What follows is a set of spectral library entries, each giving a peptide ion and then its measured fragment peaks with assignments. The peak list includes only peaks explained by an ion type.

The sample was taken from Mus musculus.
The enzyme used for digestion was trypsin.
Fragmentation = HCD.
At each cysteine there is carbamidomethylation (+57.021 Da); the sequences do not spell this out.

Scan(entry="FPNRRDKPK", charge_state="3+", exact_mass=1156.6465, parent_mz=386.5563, peaks=[(120.081, 100, "imm(F)"), (129.102, 32, "y1-H2O"), (130.086, 8, "y1-NH3"), (147.113, 6, "y1"), (244.166, 10, "y2"), (380.552, 9, "prec-H2O^3"), (380.882, 5, "prec-NH3^3"), (393.704, 14, "b6^2"), (457.751, 16, "b7^2"), (496.791, 9, "y8-H2O^2"), (497.284, 11, "y8-NH3^2"), (505.797, 9, "y8^2")])
Confidence: 99%

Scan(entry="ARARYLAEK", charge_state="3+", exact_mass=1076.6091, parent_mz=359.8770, peaks=[(102.055, 33, "imm(E)"), (129.102, 94, "y1-H2O"), (130.086, 100, "y1-NH3"), (136.076, 32, "imm(Y)"), (147.113, 81, "y1"), (201.087, 7, "AE internal"), (211.119, 30, "b2-NH3"), (228.146, 66, "b2"), (258.145, 8, "y2-H2O"), (309.676, 27, "b5^2"), (347.193, 9, "y3"), (366.219, 34, "b6^2"), (401.737, 21, "b7^2"), (438.257, 25, "b4-NH3"), (466.260, 27, "b8^2"), (601.320, 41, "b5-NH3"), (714.405, 23, "b6-NH3"), (785.444, 11, "b7-NH3")])
Confidence: 99%

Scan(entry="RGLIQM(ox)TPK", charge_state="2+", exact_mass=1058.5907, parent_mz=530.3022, peaks=[(101.071, 13, "imm(Q)"), (129.102, 74, "y1-H2O"), (130.086, 24, "y1-NH3"), (147.113, 43, "y1"), (226.155, 32, "y2-H2O"), (244.165, 100, "y2"), (412.303, 14, "a4"), (440.298, 21, "b4"), (498.303, 54, "prec-CH4SO^2"), (568.357, 23, "b5"), (651.394, 12, "b6-CH4SO"), (752.439, 28, "b7-CH4SO")])
Confidence: 99%